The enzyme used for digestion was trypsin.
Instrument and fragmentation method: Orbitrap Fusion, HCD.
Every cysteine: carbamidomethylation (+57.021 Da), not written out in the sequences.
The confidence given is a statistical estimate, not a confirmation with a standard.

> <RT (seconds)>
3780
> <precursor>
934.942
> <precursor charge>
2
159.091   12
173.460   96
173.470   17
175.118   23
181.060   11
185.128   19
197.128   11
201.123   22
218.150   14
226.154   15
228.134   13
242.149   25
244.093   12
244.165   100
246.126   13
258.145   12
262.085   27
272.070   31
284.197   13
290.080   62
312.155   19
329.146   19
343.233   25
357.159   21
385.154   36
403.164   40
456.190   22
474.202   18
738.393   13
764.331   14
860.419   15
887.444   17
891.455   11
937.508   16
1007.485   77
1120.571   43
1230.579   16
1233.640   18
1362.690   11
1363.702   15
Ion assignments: 244.165 y2 +PK; 343.233 y3 +V; 860.419 y7; 1007.485 y8 +F; 1120.571 y9 +I; 1233.640 y10 +L; 1362.690 y11 +E; 226.154 y2-H2O; 329.146 b4-H2O; 385.154 int(CEL-H2O); 403.164 int(CEL); 1363.702 y11 iso1
Best match: ASSTCELIFEDCIVPK
Estimated probability: 0.90
Mods: only the fixed ones | Intensity explained: 41% | Backbone bonds with an ion: 7 of 15 | Order not fixed by the main ion series: A1-C5, E10-I13, P15-K16